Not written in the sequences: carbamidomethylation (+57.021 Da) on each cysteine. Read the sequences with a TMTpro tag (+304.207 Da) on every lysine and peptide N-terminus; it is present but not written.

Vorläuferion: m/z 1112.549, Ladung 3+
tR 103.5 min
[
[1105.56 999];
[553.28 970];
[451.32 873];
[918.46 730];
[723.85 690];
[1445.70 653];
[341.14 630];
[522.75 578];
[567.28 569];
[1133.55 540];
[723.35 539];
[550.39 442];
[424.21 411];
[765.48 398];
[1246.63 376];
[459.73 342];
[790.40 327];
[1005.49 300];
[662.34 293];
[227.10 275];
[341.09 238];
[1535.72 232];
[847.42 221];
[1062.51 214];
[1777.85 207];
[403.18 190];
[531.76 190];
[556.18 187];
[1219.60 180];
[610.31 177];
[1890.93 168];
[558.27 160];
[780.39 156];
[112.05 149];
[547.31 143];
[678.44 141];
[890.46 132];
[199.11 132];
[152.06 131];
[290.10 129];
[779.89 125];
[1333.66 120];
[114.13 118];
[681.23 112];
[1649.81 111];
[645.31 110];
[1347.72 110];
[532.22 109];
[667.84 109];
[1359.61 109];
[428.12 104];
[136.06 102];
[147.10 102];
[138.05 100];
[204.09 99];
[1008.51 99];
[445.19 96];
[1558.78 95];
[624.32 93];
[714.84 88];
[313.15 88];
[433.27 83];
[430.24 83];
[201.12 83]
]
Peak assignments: 199.11 = internal PE-28, 201.12 = internal LS, 227.10 = internal PE, 290.10 = internal SSD, 341.09 = internal PY(+79.97), 341.14 = internal PEN, 403.18 = internal LSSD, 428.12 = internal PY(+79.97)S, 433.27 = b2, 445.19 = internal SDLE, 451.32 = y1, 547.31 = b3, 550.39 = y2, 553.28 = y6(2+), 556.18 = internal PY(+79.97)SQ, 610.31 = y7(2+), 662.34 = b4, 678.44 = y3, 681.23 = internal PENPY(+79.97), 714.84 = y9-17(2+), 723.35 = y9(2+), 723.85 = y9(2+) M+1, 765.48 = y4, 779.89 = y10(2+), 780.39 = y10(2+) M+1, 790.40 = b5, 847.42 = b6, 890.46 = a7, 918.46 = b7, 1005.49 = b8, 1008.51 = y5, 1062.51 = b9, 1105.56 = y6, 1133.55 = b10, 1219.60 = y7, 1246.63 = b11, 1333.66 = b12, 1445.70 = y9, 1535.72 = b14, 1558.78 = y10, 1777.85 = b16, 1890.93 = b17
Likeliest peptide: GANDQGASGALSSDLELPENPY(+79.97)SQVK [0.99]
Formula: C127[13C]14H226N33[15N]4O53P; Theoretical neutral mass: 3334.6215 Da; Backbone bonds with an ion: 21 of 25; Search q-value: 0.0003; Source protein: Cingulin (CGN, Q9P2M7); Protein positions: 84-109; Organism: Homo sapiens; Measured neutral mass: 3334.625 Da

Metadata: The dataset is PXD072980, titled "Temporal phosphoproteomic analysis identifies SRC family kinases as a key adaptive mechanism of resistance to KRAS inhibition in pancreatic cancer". This one is from Homo sapiens. The study asks how KRAS-mutant pancreatic cancer cells adapt to (K)RAS inhibitors, using temporal phosphotyrosine profiling after treatment of cell lines and patient-derived models. Treatment time points are multiplexed with TMT, so each run holds several conditions of one model. The sample: material: pancreatic cancer cells. Cleavage enzyme: trypsin. These are HCD spectra acquired on Orbitrap Exploris 480.